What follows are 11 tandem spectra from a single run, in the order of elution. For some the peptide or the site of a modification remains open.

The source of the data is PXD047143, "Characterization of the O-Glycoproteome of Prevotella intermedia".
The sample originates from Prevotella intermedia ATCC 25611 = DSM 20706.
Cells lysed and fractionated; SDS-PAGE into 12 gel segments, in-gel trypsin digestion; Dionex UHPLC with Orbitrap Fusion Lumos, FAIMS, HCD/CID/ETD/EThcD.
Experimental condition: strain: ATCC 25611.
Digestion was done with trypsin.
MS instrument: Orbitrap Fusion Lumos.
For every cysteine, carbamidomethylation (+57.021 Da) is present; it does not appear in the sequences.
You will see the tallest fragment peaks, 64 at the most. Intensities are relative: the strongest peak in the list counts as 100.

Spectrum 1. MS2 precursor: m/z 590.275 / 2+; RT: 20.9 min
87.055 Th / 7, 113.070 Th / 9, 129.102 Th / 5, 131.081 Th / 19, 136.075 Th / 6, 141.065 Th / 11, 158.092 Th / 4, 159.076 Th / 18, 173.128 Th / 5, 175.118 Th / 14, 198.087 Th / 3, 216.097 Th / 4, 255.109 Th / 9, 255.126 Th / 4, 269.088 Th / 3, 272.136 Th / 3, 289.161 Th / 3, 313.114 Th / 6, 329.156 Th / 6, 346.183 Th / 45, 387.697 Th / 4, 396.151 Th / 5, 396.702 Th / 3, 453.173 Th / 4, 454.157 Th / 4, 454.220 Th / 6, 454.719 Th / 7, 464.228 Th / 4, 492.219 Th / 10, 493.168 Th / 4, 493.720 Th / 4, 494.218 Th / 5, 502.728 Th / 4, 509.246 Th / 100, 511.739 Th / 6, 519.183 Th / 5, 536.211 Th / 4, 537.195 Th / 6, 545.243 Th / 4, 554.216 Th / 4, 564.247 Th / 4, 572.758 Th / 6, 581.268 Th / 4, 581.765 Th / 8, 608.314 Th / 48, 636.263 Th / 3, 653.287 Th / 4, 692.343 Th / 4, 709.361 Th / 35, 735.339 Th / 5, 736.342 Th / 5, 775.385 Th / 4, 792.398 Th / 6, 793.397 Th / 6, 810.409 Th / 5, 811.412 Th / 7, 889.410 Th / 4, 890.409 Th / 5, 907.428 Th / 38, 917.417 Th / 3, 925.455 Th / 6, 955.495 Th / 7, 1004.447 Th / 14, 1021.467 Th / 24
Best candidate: GTNN[Ammonia-loss]TTVYGNR
Match probability: 0.75
Other possibilities: something else (0.25)
Identified fragments: 87.055 [imm. N] | 131.081 [a2] | 136.075 [imm. Y] | 141.065 [b2-H2O] | 158.092 [y1-NH3] | 159.076 [b2] | 175.118 [y1] | 198.087 [internal TN-H2O] | 216.097 [internal TN] | 255.109 [b3-H2O] | 272.136 [y2-NH3] | 289.161 [y2] | 313.114 [internal TNN[Ammonia-loss]] | 329.156 [y3-NH3] | 346.183 [y3] | 396.702 [y7-H2O^2] | 453.173 [b5-H2O] | 454.157 [b5-NH3] | 454.220 [y8^2] | 454.719 [y8^2 M+1] | 492.219 [y4-NH3] | 502.728 [y9-NH3^2] | 509.246 [y4] | 554.216 [b6-H2O] | 581.268 [precursor-H2O^2] | 608.314 [y5] | 653.287 [b7-H2O] | 709.361 [y6] | 792.398 [y7-H2O] | 810.409 [y7] | 889.410 [y8-H2O] | 907.428 [y8] | 1004.447 [y9-NH3] | 1021.467 [y9]

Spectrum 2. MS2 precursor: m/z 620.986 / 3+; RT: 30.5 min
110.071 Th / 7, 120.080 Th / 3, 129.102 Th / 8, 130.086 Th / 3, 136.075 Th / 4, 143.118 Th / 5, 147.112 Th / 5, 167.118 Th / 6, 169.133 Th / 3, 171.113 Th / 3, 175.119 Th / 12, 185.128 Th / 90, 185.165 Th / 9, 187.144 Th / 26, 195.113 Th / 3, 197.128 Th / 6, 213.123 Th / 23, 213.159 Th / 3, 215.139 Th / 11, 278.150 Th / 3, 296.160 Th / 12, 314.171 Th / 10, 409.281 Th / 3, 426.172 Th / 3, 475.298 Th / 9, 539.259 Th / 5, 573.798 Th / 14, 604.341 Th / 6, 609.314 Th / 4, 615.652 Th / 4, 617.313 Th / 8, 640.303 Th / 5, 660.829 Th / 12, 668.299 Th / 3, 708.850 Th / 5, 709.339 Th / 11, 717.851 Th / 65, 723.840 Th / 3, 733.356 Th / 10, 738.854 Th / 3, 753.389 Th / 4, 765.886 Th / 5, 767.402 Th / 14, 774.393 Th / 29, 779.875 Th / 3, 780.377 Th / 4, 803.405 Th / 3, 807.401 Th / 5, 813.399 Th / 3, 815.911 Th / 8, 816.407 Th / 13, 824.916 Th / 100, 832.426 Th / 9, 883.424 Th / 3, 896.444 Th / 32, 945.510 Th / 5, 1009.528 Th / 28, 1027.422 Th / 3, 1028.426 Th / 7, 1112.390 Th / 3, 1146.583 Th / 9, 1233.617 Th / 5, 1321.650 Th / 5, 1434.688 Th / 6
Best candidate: [Acetyl]-GITINSSHIEYETAKR
Match probability: 0.80
Other possibilities: something else (0.20)
Identified fragments: 110.071 [imm. H] | 136.075 [imm. Y] | 175.119 [y1] | 185.128 [a2] | 187.144 [internal IT-CO] | 195.113 [b2-H2O] | 197.128 [internal IT-H2O] | 213.123 [b2] | 215.139 [internal IT] | 296.160 [b3-H2O] | 314.171 [b3] | 426.172 [internal NSSH] | 475.298 [y4] | 539.259 [b10-NH3^2] | 573.798 [y9^2] | 604.341 [y5] | 617.313 [y10^2] | 660.829 [y11^2] | 708.850 [y12-H2O^2] | 709.339 [y12-NH3^2] | 717.851 [y12^2] | 765.886 [y13-NH3^2] | 767.402 [y6] | 774.393 [y13^2] | 779.875 [b14^2] | 780.377 [b14^2 M+1] | 815.911 [y14-H2O^2] | 816.407 [y14-NH3^2] | 824.916 [y14^2] | 896.444 [y7] | 1009.528 [y8] | 1146.583 [y9] | 1233.617 [y10] | 1434.688 [y12]

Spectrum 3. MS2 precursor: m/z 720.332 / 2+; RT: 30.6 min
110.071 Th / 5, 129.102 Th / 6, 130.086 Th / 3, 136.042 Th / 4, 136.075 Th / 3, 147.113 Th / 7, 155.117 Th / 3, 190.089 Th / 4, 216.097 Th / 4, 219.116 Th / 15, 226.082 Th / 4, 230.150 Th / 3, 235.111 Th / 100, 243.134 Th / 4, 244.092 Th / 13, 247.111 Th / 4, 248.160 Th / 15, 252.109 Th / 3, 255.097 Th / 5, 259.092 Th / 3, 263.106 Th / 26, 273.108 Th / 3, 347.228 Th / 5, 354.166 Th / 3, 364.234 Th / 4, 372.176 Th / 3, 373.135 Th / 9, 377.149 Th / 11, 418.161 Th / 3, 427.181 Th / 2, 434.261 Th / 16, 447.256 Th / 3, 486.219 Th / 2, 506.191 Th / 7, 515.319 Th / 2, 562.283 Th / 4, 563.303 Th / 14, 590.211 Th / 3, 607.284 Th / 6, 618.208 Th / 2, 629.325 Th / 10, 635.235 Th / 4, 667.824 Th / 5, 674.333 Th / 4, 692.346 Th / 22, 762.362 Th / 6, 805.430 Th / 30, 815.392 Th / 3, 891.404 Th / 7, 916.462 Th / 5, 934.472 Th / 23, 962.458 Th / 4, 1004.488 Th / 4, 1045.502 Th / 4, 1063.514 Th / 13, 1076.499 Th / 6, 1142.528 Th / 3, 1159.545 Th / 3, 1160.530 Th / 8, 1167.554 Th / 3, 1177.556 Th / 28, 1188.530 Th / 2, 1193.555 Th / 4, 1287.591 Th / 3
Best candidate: M[Dioxidation]VNEELEESVTK
Match probability: 0.85
Other possibilities: something else (0.15)
Mods: dioxidation on M1; Monoisotopic mass: 1438.6497 Da; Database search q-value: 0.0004
Identified fragments: 129.102 [y1-H2O] | 130.086 [y1-NH3] | 136.042 [a1] | 147.113 [y1] | 216.097 [internal NE-CO] | 226.082 [internal NE-H2O] | 230.150 [y2-H2O] | 235.111 [a2] | 243.134 [internal EL] | 244.092 [internal NE] | 248.160 [y2] | 259.092 [internal EE] | 263.106 [b2] | 347.228 [y3] | 354.166 [internal EEL-H2O] | 372.176 [internal EEL] | 373.135 [internal NEE] | 377.149 [b3] | 434.261 [y4] | 486.219 [internal NEEL] | 506.191 [b4] | 563.303 [y5] | 618.208 [b5-NH3] | 635.235 [b5] | 674.333 [y6-H2O] | 692.346 [y6] | 805.430 [y7] | 916.462 [y8-H2O] | 934.472 [y8] | 1045.502 [y9-H2O] | 1063.514 [y9] | 1159.545 [y10-H2O] | 1160.530 [y10-NH3] | 1177.556 [y10]

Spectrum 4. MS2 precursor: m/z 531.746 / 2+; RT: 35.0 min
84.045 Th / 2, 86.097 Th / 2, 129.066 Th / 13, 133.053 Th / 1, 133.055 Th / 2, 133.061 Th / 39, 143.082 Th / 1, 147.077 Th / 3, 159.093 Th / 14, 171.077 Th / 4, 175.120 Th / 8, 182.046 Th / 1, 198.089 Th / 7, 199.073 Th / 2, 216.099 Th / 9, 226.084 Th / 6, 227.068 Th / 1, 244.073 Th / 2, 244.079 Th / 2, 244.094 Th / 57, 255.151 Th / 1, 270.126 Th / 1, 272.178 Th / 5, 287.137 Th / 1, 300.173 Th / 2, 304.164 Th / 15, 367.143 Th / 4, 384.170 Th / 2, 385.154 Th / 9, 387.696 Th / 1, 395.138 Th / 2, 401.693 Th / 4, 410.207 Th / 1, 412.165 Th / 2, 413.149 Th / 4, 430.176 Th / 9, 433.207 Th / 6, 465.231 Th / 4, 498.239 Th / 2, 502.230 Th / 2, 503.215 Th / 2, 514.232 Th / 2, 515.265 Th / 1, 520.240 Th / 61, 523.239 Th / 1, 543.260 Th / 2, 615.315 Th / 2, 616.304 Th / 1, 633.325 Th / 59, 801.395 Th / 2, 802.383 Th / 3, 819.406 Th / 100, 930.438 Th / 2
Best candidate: N[Deamidated]QWLSEER
Match probability: 0.80
Other possibilities: NQ[Deamidated]WLSEER (0.15)
The site of the modification is ambiguous.
Identified fragments (best match): 84.045 [imm. E-H2O] | 86.097 [imm. L/I] | 159.093 [imm. W] | 175.120 [y1] | 216.099 [a2] | 226.084 [b2-H2O] | 227.068 [b2-NH3] | 244.094 [b2] | 272.178 [internal WL-CO] | 287.137 [y2-NH3] | 300.173 [internal WL] | 304.164 [y2] | 401.693 [y6-NH3^2] | 410.207 [y6^2] | 412.165 [b3-H2O] | 413.149 [b3-NH3] | 430.176 [b3] | 433.207 [y3] | 465.231 [y7-H2O^2] | 502.230 [y4-H2O] | 503.215 [y4-NH3] | 515.265 [a4] | 520.240 [y4] | 523.239 [precursor-NH3^2] | 543.260 [b4] | 615.315 [y5-H2O] | 616.304 [y5-NH3] | 633.325 [y5] | 801.395 [y6-H2O] | 802.383 [y6-NH3] | 819.406 [y6] | 930.438 [y7-NH3]

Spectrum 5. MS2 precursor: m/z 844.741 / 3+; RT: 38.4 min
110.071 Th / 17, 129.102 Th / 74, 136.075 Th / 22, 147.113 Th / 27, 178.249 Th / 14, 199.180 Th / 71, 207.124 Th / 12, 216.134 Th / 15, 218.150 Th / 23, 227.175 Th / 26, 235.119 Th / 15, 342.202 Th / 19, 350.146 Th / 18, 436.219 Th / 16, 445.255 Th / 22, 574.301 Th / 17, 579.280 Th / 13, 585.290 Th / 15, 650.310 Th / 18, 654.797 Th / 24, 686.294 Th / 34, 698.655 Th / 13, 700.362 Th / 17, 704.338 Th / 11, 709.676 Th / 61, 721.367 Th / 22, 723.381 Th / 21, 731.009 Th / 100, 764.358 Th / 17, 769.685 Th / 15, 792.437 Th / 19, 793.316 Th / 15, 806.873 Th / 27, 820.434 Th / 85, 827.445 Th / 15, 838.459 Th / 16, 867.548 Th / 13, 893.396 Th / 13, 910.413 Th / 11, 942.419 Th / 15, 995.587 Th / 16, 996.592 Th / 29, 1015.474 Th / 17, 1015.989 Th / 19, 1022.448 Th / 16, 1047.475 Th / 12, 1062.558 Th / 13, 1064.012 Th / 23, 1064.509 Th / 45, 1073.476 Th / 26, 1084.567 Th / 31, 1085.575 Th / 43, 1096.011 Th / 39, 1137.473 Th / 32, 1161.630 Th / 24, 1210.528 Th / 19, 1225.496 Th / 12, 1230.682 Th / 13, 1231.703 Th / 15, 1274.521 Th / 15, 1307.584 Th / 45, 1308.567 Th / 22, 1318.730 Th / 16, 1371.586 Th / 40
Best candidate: LLDPPLHEFVPHDEEGQE[Methyl]AM[Oxidation]AK
Match probability: 0.90
Mods: methylation on E18 and oxidation on M20; Monoisotopic mass: 2531.2002 Da; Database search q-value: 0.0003
Identified fragments: 110.071 [imm. H] | 129.102 [y1-H2O] | 147.113 [y1] | 199.180 [a2] | 218.150 [y2] | 227.175 [b2] | 342.202 [b3] | 350.146 [internal PHD] | 436.219 [y4] | 445.255 [internal PPLH] | 574.301 [internal PPLHE] | 579.280 [y5] | 686.294 [y12^2] | 700.362 [y7-CH4SO] | 721.367 [internal PPLHEF] | 723.381 [internal PLHEFV] | 731.009 [y19^3] | 764.358 [y7] | 893.396 [y8] | 910.413 [y16-CH4SO^2] | 942.419 [y16^2] | 1022.448 [y9] | 1047.475 [y18^2] | 1062.558 [b9] | 1064.012 [y19-CH4SO^2] | 1064.509 [y19-CH4SO^2 M+1] | 1073.476 [y10-CH4SO] | 1096.011 [y19^2] | 1137.473 [y10] | 1161.630 [b10] | 1210.528 [y11-CH4SO] | 1274.521 [y11] | 1307.584 [y12-CH4SO] | 1371.586 [y12]

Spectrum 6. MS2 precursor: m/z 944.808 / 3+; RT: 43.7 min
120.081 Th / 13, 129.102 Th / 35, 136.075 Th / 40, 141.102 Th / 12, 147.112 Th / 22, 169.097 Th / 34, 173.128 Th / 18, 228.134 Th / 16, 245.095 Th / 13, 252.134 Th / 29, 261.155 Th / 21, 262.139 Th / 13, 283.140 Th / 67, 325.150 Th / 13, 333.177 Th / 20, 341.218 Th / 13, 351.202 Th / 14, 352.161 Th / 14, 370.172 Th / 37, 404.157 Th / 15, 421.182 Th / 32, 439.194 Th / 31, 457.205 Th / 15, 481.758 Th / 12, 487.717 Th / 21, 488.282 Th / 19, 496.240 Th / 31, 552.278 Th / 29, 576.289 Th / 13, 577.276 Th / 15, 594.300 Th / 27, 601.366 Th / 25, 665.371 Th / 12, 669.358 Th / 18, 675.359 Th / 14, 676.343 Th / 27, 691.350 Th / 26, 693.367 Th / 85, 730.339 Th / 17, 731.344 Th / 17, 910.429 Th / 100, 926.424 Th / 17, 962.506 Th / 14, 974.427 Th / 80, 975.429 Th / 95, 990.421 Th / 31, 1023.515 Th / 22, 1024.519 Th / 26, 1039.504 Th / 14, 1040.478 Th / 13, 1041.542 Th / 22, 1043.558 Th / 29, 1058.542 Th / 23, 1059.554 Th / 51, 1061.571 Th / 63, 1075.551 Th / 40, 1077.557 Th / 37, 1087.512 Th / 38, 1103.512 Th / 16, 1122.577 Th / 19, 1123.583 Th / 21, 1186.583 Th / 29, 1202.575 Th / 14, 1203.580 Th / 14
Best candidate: QLHSQVPATVPANSSIVLPM[Dioxidation]SFYADK
Match probability: 0.40
Other possibilities: something else (0.60)
Identified fragments: 120.081 [imm. F] | 129.102 [y1-H2O] | 136.075 [imm. Y] | 147.112 [y1] | 262.139 [y2] | 283.140 [internal PAN] | 333.177 [y3] | 370.172 [internal PANS] | 457.205 [internal PANSS] | 481.758 [b9^2] | 496.240 [y4] | 576.289 [b5-H2O] | 577.276 [b5-NH3] | 594.300 [b5] | 665.371 [a6] | 675.359 [b6-H2O] | 676.343 [b6-NH3] | 693.367 [b6] | 730.339 [y6] | 962.506 [b9] | 990.421 [y8] | 1043.558 [b10-H2O] | 1061.571 [b10] | 1103.512 [y9] | 1202.575 [y10] | 1203.580 [y10 M+1]

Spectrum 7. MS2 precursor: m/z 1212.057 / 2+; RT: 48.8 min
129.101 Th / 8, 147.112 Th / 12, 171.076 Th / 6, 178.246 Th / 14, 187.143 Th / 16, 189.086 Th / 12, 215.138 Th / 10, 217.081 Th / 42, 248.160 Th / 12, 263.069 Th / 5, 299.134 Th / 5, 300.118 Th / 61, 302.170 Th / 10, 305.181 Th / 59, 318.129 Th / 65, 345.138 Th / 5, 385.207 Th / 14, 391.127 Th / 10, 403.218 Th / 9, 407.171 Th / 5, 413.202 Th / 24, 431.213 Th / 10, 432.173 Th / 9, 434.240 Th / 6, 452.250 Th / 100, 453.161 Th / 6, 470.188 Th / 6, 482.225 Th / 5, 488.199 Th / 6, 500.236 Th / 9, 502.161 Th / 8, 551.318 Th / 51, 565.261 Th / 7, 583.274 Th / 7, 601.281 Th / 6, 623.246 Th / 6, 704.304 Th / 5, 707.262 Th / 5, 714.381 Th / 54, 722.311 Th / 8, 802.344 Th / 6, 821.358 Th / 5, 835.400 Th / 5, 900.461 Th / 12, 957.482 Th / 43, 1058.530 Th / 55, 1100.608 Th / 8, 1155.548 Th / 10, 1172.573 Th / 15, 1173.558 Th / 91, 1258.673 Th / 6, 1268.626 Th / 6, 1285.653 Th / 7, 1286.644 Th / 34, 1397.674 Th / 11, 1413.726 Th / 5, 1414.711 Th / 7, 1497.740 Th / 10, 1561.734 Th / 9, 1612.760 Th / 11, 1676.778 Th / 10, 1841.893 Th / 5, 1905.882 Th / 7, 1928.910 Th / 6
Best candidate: SETISTQDM[Oxidation]QLN[Deamidated]TGWYVFGTK
Match probability: 0.95
Mods: oxidation on M9 and deamidation on N12; Monoisotopic mass: 2422.0999 Da; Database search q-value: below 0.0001
Identified fragments: 129.101 [y1-H2O] | 147.112 [y1] | 187.143 [internal TI-CO] | 189.086 [a2] | 215.138 [internal TI] | 217.081 [b2] | 248.160 [y2] | 263.069 [internal DM[Oxidation]] | 300.118 [b3-H2O] | 302.170 [internal TIS] | 305.181 [y3] | 318.129 [b3] | 345.138 [internal TQD] | 391.127 [internal QDM[Oxidation]] | 403.218 [a4] | 407.171 [internal GWY] | 413.202 [b4-H2O] | 431.213 [b4] | 432.173 [internal STQD] | 434.240 [y4-H2O] | 452.250 [y4] | 500.236 [b5-H2O] | 551.318 [y5] | 601.281 [b6-H2O] | 714.381 [y6] | 900.461 [y7] | 957.482 [y8] | 1058.530 [y9] | 1155.548 [y10-H2O] | 1173.558 [y10] | 1268.626 [y11-H2O] | 1286.644 [y11] | 1397.674 [y12-NH3] | 1414.711 [y12] | 1497.740 [y13-CH4SO] | 1561.734 [y13] | 1612.760 [y14-CH4SO] | 1676.778 [y14] | 1905.882 [y16] | 1928.910 [y17-CH4SO]

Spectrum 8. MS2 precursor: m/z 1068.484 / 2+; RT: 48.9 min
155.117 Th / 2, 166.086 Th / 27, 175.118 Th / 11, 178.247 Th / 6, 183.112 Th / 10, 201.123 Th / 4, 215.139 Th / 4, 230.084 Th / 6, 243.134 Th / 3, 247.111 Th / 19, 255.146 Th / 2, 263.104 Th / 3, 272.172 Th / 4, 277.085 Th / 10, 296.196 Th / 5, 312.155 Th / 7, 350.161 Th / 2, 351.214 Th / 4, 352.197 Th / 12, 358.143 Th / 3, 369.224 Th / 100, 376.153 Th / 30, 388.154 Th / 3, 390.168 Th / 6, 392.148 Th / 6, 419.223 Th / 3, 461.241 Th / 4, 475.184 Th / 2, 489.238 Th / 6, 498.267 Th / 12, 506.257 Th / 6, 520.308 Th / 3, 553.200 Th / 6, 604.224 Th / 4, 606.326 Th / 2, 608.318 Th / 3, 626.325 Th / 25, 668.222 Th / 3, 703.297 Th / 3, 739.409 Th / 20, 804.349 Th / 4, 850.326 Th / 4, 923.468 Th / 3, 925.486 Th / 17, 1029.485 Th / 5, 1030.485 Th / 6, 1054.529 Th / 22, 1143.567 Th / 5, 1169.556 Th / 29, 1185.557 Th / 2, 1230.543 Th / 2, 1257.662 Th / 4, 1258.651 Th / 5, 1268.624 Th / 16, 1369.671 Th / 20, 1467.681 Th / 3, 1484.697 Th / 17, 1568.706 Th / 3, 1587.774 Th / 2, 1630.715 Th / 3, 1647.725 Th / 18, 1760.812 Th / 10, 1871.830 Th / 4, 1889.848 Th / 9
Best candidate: VM[Oxidation]ELM[Dioxidation]DTVDEWIQEPPR
Match probability: 0.90
Mods: oxidation on M2 and dioxidation on M5; Monoisotopic mass: 2134.9551 Da; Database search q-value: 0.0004; Protein's organism: Prevotella intermedia
Identified fragments: 175.118 [y1] | 183.112 [b2-CH4SO] | 201.123 [internal TV] | 215.139 [internal EL-CO] | 243.134 [internal EL] | 247.111 [b2] | 255.146 [y2-NH3] | 272.172 [y2] | 277.085 [internal M[Oxidation]E] | 312.155 [b3-CH4SO] | 351.214 [y3-H2O] | 352.197 [y3-NH3] | 358.143 [b3-H2O] | 369.224 [y3] | 376.153 [b3] | 390.168 [internal M[Oxidation]EL] | 392.148 [internal LM[Dioxidation]D] | 461.241 [a4] | 489.238 [b4] | 498.267 [y4] | 553.200 [internal M[Oxidation]ELM[Dioxidation]] | 608.318 [y5-H2O] | 626.325 [y5] | 703.297 [b6-CH4SO] | 739.409 [y6] | 850.326 [b7-H2O] | 925.486 [y7] | 1054.529 [y8] | 1169.556 [y9] | 1268.624 [y10] | 1369.671 [y11] | 1467.681 [y12-NH3] | 1484.697 [y12] | 1630.715 [y13-NH3] | 1647.725 [y13] | 1760.812 [y14] | 1871.830 [y15-H2O] | 1889.848 [y15]

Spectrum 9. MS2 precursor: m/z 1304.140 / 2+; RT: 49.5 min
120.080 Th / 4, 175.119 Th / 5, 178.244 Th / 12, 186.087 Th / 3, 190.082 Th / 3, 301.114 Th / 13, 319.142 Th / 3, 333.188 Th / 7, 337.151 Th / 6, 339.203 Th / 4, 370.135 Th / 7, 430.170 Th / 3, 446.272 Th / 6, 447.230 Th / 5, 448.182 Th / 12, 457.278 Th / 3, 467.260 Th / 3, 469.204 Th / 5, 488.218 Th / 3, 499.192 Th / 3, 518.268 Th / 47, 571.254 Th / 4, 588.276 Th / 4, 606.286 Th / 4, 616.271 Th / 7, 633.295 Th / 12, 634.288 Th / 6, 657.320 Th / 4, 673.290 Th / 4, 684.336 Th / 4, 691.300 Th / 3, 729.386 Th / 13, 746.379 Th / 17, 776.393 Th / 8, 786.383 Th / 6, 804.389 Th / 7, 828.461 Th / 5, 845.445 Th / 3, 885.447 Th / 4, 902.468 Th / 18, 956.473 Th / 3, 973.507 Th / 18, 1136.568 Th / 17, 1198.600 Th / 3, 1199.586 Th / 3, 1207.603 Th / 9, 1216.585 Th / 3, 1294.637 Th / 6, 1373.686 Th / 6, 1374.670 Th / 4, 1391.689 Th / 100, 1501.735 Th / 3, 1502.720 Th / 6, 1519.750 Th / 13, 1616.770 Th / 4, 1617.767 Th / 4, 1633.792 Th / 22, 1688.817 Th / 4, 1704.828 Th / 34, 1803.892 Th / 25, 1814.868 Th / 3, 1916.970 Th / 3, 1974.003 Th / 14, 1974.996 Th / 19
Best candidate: FN[Deamidated]GQSVGIVANQPSAYAGVLDANASR
Match probability: 0.60
Other possibilities: FNGQ[Deamidated]SVGIVANQPSAYAGVLDANASR (0.35)
The site of the modification is ambiguous.
Identified fragments (best match): 120.080 [imm. F] | 175.119 [y1] | 186.087 [internal GQ] | 301.114 [internal N[Deamidated]GQ] | 333.188 [y3] | 430.170 [b4-H2O] | 447.230 [y4] | 448.182 [b4] | 518.268 [y5] | 606.286 [a6] | 616.271 [b6-H2O] | 633.295 [y6] | 634.288 [b6] | 673.290 [b7-H2O] | 691.300 [b7] | 746.379 [y7] | 776.393 [a8] | 786.383 [b8-H2O] | 804.389 [b8] | 845.445 [y8] | 885.447 [b9-H2O] | 902.468 [y9] | 973.507 [y10] | 1136.568 [y11] | 1207.603 [y12] | 1216.585 [b12] | 1294.637 [y13] | 1373.686 [y14-H2O] | 1374.670 [y14-NH3] | 1391.689 [y14] | 1501.735 [y15-H2O] | 1502.720 [y15-NH3] | 1519.750 [y15] | 1616.770 [b16-H2O] | 1617.767 [b16-NH3] | 1633.792 [y16] | 1704.828 [y17] | 1803.892 [y18] | 1916.970 [y19] | 1974.003 [y20] | 1974.996 [b20]

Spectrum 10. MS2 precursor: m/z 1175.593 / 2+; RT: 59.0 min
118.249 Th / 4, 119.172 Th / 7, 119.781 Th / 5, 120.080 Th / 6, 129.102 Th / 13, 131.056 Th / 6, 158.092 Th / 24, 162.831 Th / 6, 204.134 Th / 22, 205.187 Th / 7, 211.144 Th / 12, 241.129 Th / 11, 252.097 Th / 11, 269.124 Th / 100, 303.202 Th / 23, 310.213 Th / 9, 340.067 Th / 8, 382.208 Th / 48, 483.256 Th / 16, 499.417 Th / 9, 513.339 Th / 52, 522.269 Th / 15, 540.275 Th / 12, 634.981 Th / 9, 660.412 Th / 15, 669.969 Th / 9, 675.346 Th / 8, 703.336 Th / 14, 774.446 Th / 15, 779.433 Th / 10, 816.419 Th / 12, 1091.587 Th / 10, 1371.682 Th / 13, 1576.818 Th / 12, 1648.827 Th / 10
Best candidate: [Delta:H(2)C(2)]-NQITGYLVDNDGM[Oxidation]INFPIVGK
Match probability: 0.90
Mods: an acetaldehyde adduct on the N-terminus and oxidation on M13; Monoisotopic mass: 2349.1675 Da; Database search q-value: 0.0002
Identified fragments: 120.080 [imm. F] | 129.102 [y1-H2O] | 204.134 [y2] | 211.144 [internal PI] | 241.129 [a2] | 252.097 [b2-NH3] | 269.124 [b2] | 303.202 [y3] | 310.213 [internal PIV] | 382.208 [b3] | 483.256 [b4] | 513.339 [y5] | 522.269 [b5-H2O] | 540.275 [b5] | 660.412 [y6] | 675.346 [a6] | 703.336 [b6] | 774.446 [y7] | 816.419 [b7] | 1091.587 [y10] | 1371.682 [y13-CH4SO]

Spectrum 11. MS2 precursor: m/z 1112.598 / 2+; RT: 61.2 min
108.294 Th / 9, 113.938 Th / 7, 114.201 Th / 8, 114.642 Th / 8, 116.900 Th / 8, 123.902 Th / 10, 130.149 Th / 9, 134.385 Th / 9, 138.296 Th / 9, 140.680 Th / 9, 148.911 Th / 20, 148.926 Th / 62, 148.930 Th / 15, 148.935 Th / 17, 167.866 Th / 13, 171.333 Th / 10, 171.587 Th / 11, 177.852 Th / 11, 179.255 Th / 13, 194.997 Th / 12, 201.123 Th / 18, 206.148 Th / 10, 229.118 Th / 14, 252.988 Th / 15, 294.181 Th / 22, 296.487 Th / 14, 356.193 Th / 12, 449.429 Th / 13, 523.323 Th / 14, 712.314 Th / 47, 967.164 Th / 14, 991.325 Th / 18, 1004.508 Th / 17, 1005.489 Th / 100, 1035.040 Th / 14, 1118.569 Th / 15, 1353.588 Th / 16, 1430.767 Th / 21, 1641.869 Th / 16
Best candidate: DILGANPIAIQIPIGAEEN[Deamidated]FK
Match probability: 0.85
Other possibilities: something else (0.15)
Mods: deamidation on N19; Monoisotopic mass: 2223.1787 Da; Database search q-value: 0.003; Protein's organism: Prevotella intermedia
Identified fragments: 201.123 [a2] | 229.118 [b2] | 294.181 [y2] | 356.193 [internal LGAN] | 523.323 [internal PIAIQ] | 1005.489 [y9] | 1118.569 [y10]